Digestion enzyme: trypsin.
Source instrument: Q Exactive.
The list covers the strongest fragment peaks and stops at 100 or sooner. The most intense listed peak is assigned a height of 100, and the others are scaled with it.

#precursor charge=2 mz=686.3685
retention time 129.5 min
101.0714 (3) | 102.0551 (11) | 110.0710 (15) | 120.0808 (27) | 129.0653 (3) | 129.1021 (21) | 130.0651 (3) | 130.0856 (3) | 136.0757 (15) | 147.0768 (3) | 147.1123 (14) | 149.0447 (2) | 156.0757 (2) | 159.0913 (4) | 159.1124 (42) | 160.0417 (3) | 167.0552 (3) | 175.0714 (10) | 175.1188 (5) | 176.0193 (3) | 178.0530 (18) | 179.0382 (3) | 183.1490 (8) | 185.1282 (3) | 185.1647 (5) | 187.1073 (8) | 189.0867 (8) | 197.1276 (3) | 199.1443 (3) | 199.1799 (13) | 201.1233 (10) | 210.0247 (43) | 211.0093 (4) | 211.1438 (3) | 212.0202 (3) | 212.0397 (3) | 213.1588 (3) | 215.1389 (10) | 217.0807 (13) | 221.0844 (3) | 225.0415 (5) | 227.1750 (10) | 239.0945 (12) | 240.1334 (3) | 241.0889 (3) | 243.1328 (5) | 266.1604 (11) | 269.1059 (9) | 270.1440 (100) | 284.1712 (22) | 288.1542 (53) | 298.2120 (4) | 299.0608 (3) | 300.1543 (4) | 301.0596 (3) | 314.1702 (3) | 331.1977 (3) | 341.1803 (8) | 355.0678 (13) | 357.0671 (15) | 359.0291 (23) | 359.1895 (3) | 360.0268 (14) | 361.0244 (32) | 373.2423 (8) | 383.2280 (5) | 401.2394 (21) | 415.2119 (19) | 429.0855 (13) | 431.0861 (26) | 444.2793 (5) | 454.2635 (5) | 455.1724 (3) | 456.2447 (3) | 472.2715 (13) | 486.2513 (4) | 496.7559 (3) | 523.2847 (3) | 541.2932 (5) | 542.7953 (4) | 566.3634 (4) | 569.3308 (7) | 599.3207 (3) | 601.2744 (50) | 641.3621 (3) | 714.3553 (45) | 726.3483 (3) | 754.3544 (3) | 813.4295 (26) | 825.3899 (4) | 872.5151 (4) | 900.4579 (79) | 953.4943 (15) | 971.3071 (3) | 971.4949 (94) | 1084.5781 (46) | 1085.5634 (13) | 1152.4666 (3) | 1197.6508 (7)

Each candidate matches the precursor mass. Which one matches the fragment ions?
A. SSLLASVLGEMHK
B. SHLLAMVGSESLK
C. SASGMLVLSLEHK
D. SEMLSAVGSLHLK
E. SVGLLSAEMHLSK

A
Counting the matched b and y ions gives 16 for A, 1 for B, 2 for C, 2 for D and 2 for E.

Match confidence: firm
Matched peaks: b3-H2O = 270.1440, y9 = 971.4949, y8 = 900.4579, b3 = 288.1542, y5 = 601.2744, y10 = 1084.5781, y6 = 714.3553, internal-SV-CO = 159.1124, y7 = 813.4295, y2 = 284.1712, y1-H2O = 129.1021, b4 = 401.2394, y3 = 415.2119, H immonium = 110.0710, y9-H2O = 953.4943, y1 = 147.1123, b5 = 472.2715, internal-LL-CO = 199.1799, y2-H2O = 266.1604, E immonium = 102.0551, b2 = 175.0714, internal-LL = 227.1750, internal-SL = 201.1233, internal-MH = 269.1059, a4 = 373.2423, internal-SV = 187.1073, y11 = 1197.6508, internal-VL-CO = 185.1647, b4-H2O = 383.2280, b6-H2O = 541.2932, a5 = 444.2793, b5-H2O = 454.2635, internal-LGE = 300.1543, internal-LLA = 298.2120, y10²⁺ = 542.7953, y9²⁺ = 486.2513, y1-NH3 = 130.0856, internal-VL = 213.1588, a2 = 147.0768, internal-LA = 185.1282, internal-GEMH = 455.1724